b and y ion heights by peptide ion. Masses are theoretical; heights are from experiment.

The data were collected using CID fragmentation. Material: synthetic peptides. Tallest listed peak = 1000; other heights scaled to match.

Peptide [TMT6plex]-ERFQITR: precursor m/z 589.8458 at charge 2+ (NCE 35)
(175.119,450) y1
(259.158,50) y4(2+)
(276.167,150) y2
(359.213,550) b1
(389.251,150) y3
(395.724,300) b4(2+)
(410.743,1000) y6(2+)
(452.266,200) b5(2+)
(502.790,950) b6(2+)
(515.314,800) b2
(517.309,400) y4
(662.382,50) b3
(664.378,800) y5
(790.441,150) b4
(820.479,550) y6
(903.525,150) b5
(1004.573,900) b6

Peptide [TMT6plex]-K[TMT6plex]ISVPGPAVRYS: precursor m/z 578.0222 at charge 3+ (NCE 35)
(269.113,10) y2
(294.218,90) b1(2+)
(346.690,90) y6(2+)
(350.760,150) b2(2+)
(394.276,1000) b3(2+)
(423.727,90) y8(2+)
(425.214,30) y3
(443.810,430) b4(2+)
(473.261,10) y9(2+)
(492.336,30) b5(2+)
(516.777,10) y10(2+)
(520.847,200) b6(2+)
(524.283,30) y4
(569.373,20) b7(2+)
(587.428,20) b1
(595.320,30) y5
(604.892,230) b8(2+)
(654.426,60) b9(2+)
(692.373,100) y6
(700.512,20) b2
(732.477,10) b10(2+)
(749.394,130) y7
(787.544,320) b3
(846.447,740) y8
(886.613,160) b4
(945.515,40) y9
(1032.547,40) y10
(1145.631,20) y11

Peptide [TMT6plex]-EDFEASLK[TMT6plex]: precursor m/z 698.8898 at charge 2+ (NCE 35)
(359.213,170) b1
(376.276,290) y1
(474.240,1000) b2
(489.360,150) y2
(576.392,240) y3
(621.308,220) b3
(647.429,490) y4
(750.351,420) b4
(776.472,180) y5
(821.388,180) b5
(908.420,150) b6
(923.540,860) y6
(1021.504,140) b7
(1038.567,250) y7

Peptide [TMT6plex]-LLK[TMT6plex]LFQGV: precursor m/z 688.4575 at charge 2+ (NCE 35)
(303.166,10) y3
(343.254,110) b1
(450.235,70) y4
(456.338,60) b2
(463.844,240) b4(2+)
(537.378,440) b5(2+)
(601.407,1000) b6(2+)
(629.918,260) b7(2+)
(813.596,70) b3
(920.577,110) y6
(926.680,60) b4
(1033.661,150) y7
(1073.749,60) b5
(1201.807,20) b6

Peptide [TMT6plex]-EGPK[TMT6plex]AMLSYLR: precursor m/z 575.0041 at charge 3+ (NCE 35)
(175.119,170) y1
(288.203,30) y2
(359.213,260) b1
(416.234,100) b2
(435.776,240) b4(2+)
(451.266,30) y3
(471.295,500) b5(2+)
(513.287,30) b3
(536.815,580) b6(2+)
(538.298,190) y4
(593.357,430) b7(2+)
(605.863,30) y8(2+)
(636.873,710) b8(2+)
(651.382,110) y5
(654.389,270) y9(2+)
(682.900,730) y10(2+)
(718.405,1000) b9(2+)
(774.947,600) b10(2+)
(782.423,700) y6
(853.460,100) y7
(1210.718,20) y8

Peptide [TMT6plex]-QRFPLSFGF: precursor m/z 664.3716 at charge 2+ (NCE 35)
(223.108,131) y2
(358.229,192) b1
(370.176,91) y3
(379.729,151) b4(2+)
(436.271,414) b5(2+)
(457.208,172) y4
(479.787,808) b6(2+)
(514.330,384) b2
(553.321,1000) b7(2+)
(570.292,20) y5
(581.832,990) b8(2+)
(667.345,91) y6
(758.451,40) b4
(814.413,172) y7
(871.535,313) b5
(958.567,333) b6
(970.515,212) y8
(1105.636,111) b7
(1162.657,91) b8

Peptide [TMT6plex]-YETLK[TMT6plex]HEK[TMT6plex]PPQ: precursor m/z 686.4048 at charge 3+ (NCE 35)
(244.129,100) y2
(341.182,450) y3
(393.234,50) b1
(522.276,150) b2
(547.337,500) b5(2+)
(615.866,750) b6(2+)
(623.324,100) b3
(661.403,100) y7(2+)
(680.387,100) b7(2+)
(698.440,250) y4
(736.408,50) b4
(768.469,200) y9(2+)
(827.482,100) y5
(832.990,100) y10(2+)
(859.016,1000) b8(2+)
(964.541,150) y6
(1093.666,50) b5
(1359.767,50) b7

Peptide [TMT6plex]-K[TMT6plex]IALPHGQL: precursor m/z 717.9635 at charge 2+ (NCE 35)
(332.692,20) y6(2+)
(442.820,220) b4(2+)
(454.241,70) y4
(491.347,70) b5(2+)
(551.294,350) y5
(559.876,570) b6(2+)
(587.428,130) b1
(588.387,390) b7(2+)
(652.416,500) b8(2+)
(664.378,60) y6
(700.512,120) b2
(735.415,20) y7
(771.549,300) b3
(848.499,40) y8
(884.633,1000) b4
(981.686,20) b5
(1118.745,40) b6
(1175.766,10) b7

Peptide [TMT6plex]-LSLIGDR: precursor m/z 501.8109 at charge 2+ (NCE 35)
(175.119,320) y1
(290.146,10) y2
(343.254,130) b1
(347.167,30) y3
(430.286,80) b2
(460.251,50) y4
(543.370,270) b3
(573.336,40) y5
(656.454,330) b4
(660.367,290) y6
(713.476,100) b5
(828.503,1000) b6

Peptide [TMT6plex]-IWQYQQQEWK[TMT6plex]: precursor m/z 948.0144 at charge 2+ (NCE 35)
(343.254,450) b1
(376.276,390) y1
(529.334,380) b2
(562.355,890) y2
(657.392,710) b3
(683.851,10) y8(2+)
(691.398,380) y3
(776.891,70) y9(2+)
(819.456,400) y4
(820.456,580) b4
(948.514,20) b5
(1075.573,400) y6
(1076.573,470) b6
(1204.631,310) b7
(1238.637,810) y7
(1333.674,750) b8
(1366.695,410) y8
(1519.753,290) b9
(1552.775,1000) y9

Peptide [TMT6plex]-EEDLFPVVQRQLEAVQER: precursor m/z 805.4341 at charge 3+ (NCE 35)
(359.213,50) b1
(432.220,30) y3
(488.255,60) b2
(531.289,40) y4
(602.326,230) y5
(603.282,470) b3
(628.839,20) y10(2+)
(678.373,20) y11(2+)
(716.366,150) b4
(721.896,120) b10(2+)
(727.907,20) y12(2+)
(731.368,70) y6
(776.434,180) y13(2+)
(785.925,120) b11(2+)
(842.467,60) b12(2+)
(844.452,70) y7
(849.968,90) y14(2+)
(863.435,300) b5
(906.988,1000) b13(2+)
(942.507,120) b14(2+)
(960.488,20) b6
(964.023,70) y16(2+)
(972.511,90) y8
(992.041,180) b15(2+)
(1028.545,140) y17(2+)
(1056.070,60) b16(2+)
(1059.556,70) b7
(1120.592,400) b17(2+)
(1128.612,300) y9
(1158.624,50) b8
(1286.683,20) b9
(1454.807,20) y12

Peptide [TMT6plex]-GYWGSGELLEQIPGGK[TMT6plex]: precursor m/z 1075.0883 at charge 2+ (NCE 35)
(376.276,30) y1
(433.297,50) y2
(450.255,50) b2
(490.319,40) y3
(587.371,1000) y4
(636.334,60) b3
(693.356,40) b4
(700.456,120) y5
(780.388,50) b5
(828.514,60) y6
(837.409,30) b6
(957.557,100) y7
(966.452,200) b7
(1079.536,110) b8
(1183.725,60) y9
(1192.620,150) b9
(1312.767,10) y10
(1321.663,170) b10
(1369.789,30) y11
(1449.721,270) b11
(1456.821,20) y12
(1513.842,50) y13
(1562.805,370) b12
(1699.922,20) y14
(1773.901,10) b15

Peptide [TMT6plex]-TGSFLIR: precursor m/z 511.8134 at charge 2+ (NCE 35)
(175.119,350) y1
(288.203,40) y2
(331.218,70) b1
(388.239,30) b2
(401.287,20) y3
(475.271,60) b3
(548.355,30) y4
(622.340,400) b4
(635.388,30) y5
(692.409,180) y6
(735.424,1000) b5
(848.508,600) b6

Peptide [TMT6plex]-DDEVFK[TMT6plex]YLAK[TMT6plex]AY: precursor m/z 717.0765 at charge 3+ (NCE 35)
(345.197,110) b1
(460.224,420) b2
(479.284,10) y6(2+)
(589.267,220) b3
(596.834,420) b6(2+)
(610.376,170) y3
(657.913,290) y7(2+)
(678.366,570) b7(2+)
(681.413,360) y4
(688.335,1000) b4
(731.447,170) y8(2+)
(734.908,410) b8(2+)
(770.427,330) b9(2+)
(780.981,360) y9(2+)
(794.497,220) y5
(835.404,110) b5
(845.503,710) y10(2+)
(903.016,310) y11(2+)
(957.561,250) y6
(1192.661,10) b6
(1314.819,20) y7
(1355.725,20) b7
(1468.809,20) b8
(1539.846,20) b9